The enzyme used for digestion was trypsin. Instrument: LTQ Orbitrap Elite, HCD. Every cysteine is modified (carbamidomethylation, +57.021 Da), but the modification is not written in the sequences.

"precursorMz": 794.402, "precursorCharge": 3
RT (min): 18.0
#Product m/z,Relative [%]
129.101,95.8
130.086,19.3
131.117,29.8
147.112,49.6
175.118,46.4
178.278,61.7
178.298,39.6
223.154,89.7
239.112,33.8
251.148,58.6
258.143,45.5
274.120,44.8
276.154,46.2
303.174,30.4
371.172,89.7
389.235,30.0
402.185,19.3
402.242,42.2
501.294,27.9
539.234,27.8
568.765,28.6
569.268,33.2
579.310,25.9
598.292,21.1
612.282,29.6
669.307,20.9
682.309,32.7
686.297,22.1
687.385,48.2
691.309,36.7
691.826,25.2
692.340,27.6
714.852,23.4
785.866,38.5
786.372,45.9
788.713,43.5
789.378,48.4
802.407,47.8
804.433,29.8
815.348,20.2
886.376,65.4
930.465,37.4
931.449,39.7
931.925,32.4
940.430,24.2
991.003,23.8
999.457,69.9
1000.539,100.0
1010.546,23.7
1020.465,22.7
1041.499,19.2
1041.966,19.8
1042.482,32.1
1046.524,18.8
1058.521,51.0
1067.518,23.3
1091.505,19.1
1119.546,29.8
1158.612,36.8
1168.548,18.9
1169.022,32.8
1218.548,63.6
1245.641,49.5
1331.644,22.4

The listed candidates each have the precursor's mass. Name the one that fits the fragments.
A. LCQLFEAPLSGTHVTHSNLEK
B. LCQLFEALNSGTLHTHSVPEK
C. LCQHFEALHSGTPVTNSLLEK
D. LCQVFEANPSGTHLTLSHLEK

Answer: C
A count of matched b and y ions gives 5 for A, 4 for B, 16 for C and 5 for D.

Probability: 99%
Ions assigned:
m/z 129.101: y1-H2O
m/z 130.086: y1-NH3
m/z 147.112: y1
m/z 258.143: y2-H2O
m/z 274.120: b2
m/z 276.154: y2
m/z 389.235: y3
m/z 402.185: b3
m/z 539.234: b4
m/z 568.765: b9^2
m/z 569.268: b9^2 isotope
m/z 612.282: b10^2
m/z 682.309: b12-H2O^2
m/z 686.297: b5
m/z 691.309: b12^2
m/z 788.713: parent-NH3^3
m/z 789.378: b14^2
m/z 804.433: y7
m/z 815.348: b6
m/z 886.376: b7
m/z 931.449: b17-H2O^2
m/z 931.925: b17-NH3^2
m/z 940.430: b17^2
m/z 999.457: b8
m/z 1000.539: y9
m/z 1158.612: y11
m/z 1245.641: y12
Another precursor seems to contribute: CPLCQQDWVVQR/2 at m/z 794.87, with y1 175.118, y2 303.174, b3 371.172, y3 402.242, y5 687.385, y7 930.465, y8 1058.521, y10 1331.644